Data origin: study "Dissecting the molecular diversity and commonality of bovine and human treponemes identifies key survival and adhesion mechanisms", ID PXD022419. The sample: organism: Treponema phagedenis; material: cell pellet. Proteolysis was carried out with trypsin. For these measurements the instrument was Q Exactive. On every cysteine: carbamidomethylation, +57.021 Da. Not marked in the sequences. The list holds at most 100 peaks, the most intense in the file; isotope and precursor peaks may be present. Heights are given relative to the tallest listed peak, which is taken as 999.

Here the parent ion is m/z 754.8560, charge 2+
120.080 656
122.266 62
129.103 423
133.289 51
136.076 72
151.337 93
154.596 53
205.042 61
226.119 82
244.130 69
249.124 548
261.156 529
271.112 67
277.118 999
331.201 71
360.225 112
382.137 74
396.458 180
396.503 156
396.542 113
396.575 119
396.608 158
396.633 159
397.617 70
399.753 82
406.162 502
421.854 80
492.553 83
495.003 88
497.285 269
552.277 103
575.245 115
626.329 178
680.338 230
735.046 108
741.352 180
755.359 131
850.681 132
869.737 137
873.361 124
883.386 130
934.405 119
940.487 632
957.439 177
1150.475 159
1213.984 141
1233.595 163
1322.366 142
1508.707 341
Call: FEEYAKDEHVNK, 0.99
PTMs: none; Theoretical neutral mass: 1507.6943 Da; Share of listed intensity explained: 62%; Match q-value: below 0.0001; Precursor neutral mass: 1507.697 Da
Peak annotations: 277.118 -> b2 | 120.080 -> imm F | 940.487 -> y8 | 249.124 -> a2 | 261.156 -> y2 | 406.162 -> b3 | 129.103 -> y1-H2O | 1508.707 -> precursor | 497.285 -> y4 | 741.352 -> y6 | 626.329 -> y5 | 883.386 -> b7 | 575.245 -> b9^2+ | 360.225 -> y3 | 552.277 -> y9^2+ | 382.137 -> internal-DEH | 136.076 -> imm Y | 244.130 -> y2-NH3